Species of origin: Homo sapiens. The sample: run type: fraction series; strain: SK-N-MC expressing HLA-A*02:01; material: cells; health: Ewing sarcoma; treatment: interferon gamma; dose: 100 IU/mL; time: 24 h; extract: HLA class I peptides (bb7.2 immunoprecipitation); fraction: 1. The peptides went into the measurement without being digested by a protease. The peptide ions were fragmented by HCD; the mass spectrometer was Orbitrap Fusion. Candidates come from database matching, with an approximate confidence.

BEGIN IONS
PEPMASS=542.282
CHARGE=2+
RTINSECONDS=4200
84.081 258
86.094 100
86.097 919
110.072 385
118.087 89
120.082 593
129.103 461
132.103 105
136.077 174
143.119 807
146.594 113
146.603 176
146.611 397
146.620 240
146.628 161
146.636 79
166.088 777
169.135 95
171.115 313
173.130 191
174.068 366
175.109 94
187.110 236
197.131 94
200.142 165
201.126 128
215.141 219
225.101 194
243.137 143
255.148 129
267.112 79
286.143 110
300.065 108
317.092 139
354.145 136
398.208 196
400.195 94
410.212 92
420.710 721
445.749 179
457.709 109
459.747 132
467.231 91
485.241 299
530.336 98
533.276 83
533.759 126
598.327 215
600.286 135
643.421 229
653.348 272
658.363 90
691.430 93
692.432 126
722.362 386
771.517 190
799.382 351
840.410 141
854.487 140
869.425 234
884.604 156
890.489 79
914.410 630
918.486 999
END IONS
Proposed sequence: KIFEM(+15.99)GPVF - 90%
Modifications: oxidation on M5; Intensity explained: 29%; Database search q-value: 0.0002; Source protein: Cytochrome c oxidase subunit 2 (MT-CO2, P00403)
Peak assignments: 84.081 -> imm. K-NH3 | 86.097 -> imm. L/I | 120.082 -> imm. F | 166.088 -> y1 | 410.212 -> b7 2+ | 459.747 -> b8 2+ | 658.363 -> b6-CH4SO | 722.362 -> b6 | 854.487 -> b8-CH4SO | 890.489 -> a8 | 918.486 -> b8